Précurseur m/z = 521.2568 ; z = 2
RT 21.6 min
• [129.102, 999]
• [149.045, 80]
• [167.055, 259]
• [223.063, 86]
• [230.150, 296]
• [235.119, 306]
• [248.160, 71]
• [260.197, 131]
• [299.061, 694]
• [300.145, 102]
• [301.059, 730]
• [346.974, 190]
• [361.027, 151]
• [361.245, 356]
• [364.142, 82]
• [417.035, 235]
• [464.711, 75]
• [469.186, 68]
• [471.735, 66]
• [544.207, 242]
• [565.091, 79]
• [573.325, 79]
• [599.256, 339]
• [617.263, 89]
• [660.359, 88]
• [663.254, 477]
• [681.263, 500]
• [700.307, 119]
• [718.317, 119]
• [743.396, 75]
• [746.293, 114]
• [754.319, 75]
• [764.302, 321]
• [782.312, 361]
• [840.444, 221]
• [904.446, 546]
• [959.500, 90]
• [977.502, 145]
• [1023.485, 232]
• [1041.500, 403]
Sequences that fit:
  HPM(+15.99)SPDTKL	99%
PTMs: oxidation on M3 | Formula: C44H72N12O15S | Protein match: Cyclin-dependent kinase-like 3 (CDKL3, Q8IVW4) | Protein positions: 392-400 | Organism: Homo sapiens | Order not fixed by the main ion series: P5-D6, K8-L9
Peak assignments:
b2	235.119
y2	260.197
y3	361.245
b3-H2O	364.142
b4	469.186
int. PM(+15.99)SPD	544.207
y5	573.325
y6	660.359
b6-H2O	663.254
b6	681.263
b7-CH4SO	718.317
y7-CH4SO	743.396
a7	754.319
b7-H2O	764.302
b7	782.312
y8-CH4SO	840.444
y8	904.446
prec	1041.500

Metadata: Derived from Homo sapiens. Conditions of this sample: strain: C1R.B*35:01; material: B-lymphoblastoid cells; genotype: transfected with HLA-B*35:01; treatment: uninfected; extract: HLA class I peptides immunopurified with W6/32 antibody; fraction: pool 1. There was no protease digestion in this experiment. Data acquired on Q Exactive.